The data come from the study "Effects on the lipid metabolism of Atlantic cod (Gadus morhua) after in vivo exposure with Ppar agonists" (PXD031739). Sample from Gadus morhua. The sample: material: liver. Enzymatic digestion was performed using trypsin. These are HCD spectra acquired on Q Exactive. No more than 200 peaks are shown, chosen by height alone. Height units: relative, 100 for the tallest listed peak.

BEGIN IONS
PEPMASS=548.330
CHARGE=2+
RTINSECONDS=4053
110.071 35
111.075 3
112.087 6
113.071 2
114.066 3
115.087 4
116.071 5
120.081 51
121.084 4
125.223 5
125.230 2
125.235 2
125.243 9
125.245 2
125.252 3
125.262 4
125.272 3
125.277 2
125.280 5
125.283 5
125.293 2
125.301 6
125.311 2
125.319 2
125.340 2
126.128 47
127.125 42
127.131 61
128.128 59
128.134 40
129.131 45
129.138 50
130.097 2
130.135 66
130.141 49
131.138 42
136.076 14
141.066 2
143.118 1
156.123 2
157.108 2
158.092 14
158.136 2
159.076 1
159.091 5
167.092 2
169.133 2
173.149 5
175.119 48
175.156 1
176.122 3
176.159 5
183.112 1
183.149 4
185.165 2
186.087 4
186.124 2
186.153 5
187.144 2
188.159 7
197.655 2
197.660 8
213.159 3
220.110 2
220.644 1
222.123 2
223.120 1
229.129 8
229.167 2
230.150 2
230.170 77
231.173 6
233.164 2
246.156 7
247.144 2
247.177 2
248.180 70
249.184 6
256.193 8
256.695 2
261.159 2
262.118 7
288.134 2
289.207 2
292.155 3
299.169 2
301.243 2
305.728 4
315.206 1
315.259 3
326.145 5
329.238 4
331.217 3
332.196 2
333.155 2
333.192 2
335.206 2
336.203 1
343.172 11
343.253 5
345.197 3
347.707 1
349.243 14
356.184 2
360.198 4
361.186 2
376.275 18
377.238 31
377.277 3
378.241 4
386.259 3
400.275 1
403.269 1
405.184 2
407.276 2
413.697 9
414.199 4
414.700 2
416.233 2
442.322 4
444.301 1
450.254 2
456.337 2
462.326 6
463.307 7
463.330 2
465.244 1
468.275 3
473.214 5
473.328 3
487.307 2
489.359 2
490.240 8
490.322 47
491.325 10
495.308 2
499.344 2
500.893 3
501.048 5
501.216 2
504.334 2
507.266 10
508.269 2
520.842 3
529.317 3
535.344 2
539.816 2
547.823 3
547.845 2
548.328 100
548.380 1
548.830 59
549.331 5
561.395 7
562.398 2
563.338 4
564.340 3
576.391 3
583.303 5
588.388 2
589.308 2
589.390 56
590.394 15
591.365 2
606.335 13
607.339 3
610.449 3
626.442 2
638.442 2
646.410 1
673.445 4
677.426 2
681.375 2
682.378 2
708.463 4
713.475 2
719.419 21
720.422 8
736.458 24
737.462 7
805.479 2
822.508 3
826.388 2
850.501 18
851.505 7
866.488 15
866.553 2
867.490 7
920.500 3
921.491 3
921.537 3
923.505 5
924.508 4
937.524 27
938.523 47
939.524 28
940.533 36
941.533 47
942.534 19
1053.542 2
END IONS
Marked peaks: 175.12 (y1); 246.16 (y2); 360.20 (y3); 507.27 (y4); 606.34 (y5); 719.42 (y6); 377.24 (b1); 490.32 (b2); 589.39 (b3); 736.46 (b4); 850.50 (b5); 921.54 (b6); 157.11 (y1-H2O); 158.09 (y1-NH3); 229.13 (y2-NH3); 343.17 (y3-NH3); 490.24 (y4-NH3); 589.31 (y5-NH3); 349.24 (a1); 462.33 (a2); 561.40 (a3); 708.46 (a4); 822.51 (a5); 539.82 (prec-NH3^2+); 548.33 (prec^2+); 333.16 (internal FNA); 361.19 (internal VFN); 112.09 (imm(R-NH3)); 120.08 (imm(F)); 230.17 (whole tag); 126.13 (reporter ion); 127.13 (reporter ion); 127.13 (reporter ion); 128.13 (reporter ion); 128.13 (reporter ion); 129.13 (reporter ion); 129.14 (reporter ion); 130.14 (reporter ion); 130.14 (reporter ion); 131.14 (reporter ion); 121.08 (imm(F) isotope); 176.12 (y1 isotope); 231.17 (whole tag isotope); 378.24 (b1 isotope); 463.33 (a2 isotope); 491.33 (b2 isotope); 508.27 (y4 isotope); 548.83 (prec^2+ isotope); 549.33 (prec^2+ 2nd isotope); 562.40 (a3 isotope); 590.39 (b3 isotope); 607.34 (y5 isotope); 720.42 (y6 isotope); 737.46 (b4 isotope); 851.51 (b5 isotope)
Peptide: (tmt)-FLVFNAR
Confidence: 0.99
Could also be: none close
Formula: C50[13C]4H83N12[15N]O11
Explained intensity: 62%
Protein's organism: Gadus morhua